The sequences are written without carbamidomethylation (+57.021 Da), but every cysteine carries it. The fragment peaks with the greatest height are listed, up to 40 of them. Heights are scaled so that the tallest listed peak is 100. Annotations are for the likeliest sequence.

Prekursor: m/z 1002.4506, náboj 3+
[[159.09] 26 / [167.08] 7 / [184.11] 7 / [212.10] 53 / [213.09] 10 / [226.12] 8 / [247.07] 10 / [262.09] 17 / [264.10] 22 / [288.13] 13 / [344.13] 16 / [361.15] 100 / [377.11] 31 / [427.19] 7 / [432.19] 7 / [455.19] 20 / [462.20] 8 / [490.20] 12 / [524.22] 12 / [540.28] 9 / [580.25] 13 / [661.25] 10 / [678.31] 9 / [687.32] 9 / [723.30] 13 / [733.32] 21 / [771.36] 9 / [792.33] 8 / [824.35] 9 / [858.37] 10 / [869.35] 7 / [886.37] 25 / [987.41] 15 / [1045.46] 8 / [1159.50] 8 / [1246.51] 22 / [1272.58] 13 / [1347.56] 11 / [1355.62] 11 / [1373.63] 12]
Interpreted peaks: 264.10 y2 | 361.15 y3 | 524.22 y4 | 792.33 y7 | 1246.51 y12 | 1347.56 y13 | 262.09 b2 | 377.11 b3 | 490.20 b4 | 733.32 b6 | 1045.46 b9 | 1159.50 b10 | 580.25 b10^2 | 1272.58 b11 | 1373.63 b12 | 687.32 b12^2 | 247.07 y2-NH3 | 344.13 y3-NH3 | 1355.62 b12-H2O | 678.31 b12-H2O^2 | 771.36 b13-H2O^2 | 462.20 a4 | 184.11 internal-PN-CO | 212.10 internal-PN | 213.09 internal-DP | 226.12 internal-PQ | 288.13 internal-TW | 427.19 internal-PSQN | 432.19 internal-GPNY | 455.19 internal-PQGGD | 540.28 internal-PSQNI | 159.09 W immonium
Peptide matches: {"TCDIKDPSQNITWVTPQGGDGPNYPNM": "high"}
Calculated mass: 3004.3331 Da
Precursor mass error: -1.0 ppm
Explained intensity: 85%
Backbone bonds with an ion: 14 of 26
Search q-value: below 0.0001
Source protein: Electron transfer flavoprotein-ubiquinone oxidoreductase (SPO0316, Q5LXA0)
Location: 522-548
Species: Ruegeria pomeroyi
Precursor neutral mass: 3004.330 Da

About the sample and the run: Organisms in this study: Alteromonas macleodii and Ruegeria pomeroyi DSS-3. Recorded for this sample: strain: DSS-3; material: cells; medium: glucose + acetate. Protease: trypsin. MS instrument: Orbitrap Fusion.